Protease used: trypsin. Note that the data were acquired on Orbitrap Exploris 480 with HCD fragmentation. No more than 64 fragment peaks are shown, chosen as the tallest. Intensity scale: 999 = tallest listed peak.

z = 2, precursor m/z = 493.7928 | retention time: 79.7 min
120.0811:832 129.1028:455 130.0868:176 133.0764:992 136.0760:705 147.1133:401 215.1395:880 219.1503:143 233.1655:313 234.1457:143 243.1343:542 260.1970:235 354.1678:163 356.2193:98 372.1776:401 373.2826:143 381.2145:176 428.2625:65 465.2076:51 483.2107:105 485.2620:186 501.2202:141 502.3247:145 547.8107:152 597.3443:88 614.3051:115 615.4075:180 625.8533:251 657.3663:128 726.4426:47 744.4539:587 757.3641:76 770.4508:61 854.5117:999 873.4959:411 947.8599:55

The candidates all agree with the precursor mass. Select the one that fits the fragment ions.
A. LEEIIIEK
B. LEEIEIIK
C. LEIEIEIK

Candidate B, LEEIEIIK. Per candidate, the matched b and y ions number 8 for A, 11 for B and 8 for C.

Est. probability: 99%
Explained peaks: {"129.1028": "y1-H2O", "130.0868": "y1-NH3", "147.1133": "y1", "215.1395": "a2", "243.1343": "b2", "260.1970": "y2", "354.1678": "b3-H2O", "356.2193": "internal IEI", "372.1776": "b3", "373.2826": "y3", "485.2620": "b4", "501.2202": "internal EEIE", "502.3247": "y4", "614.3051": "b5", "615.4075": "y5", "726.4426": "y6-H2O", "744.4539": "y6", "873.4959": "y7"}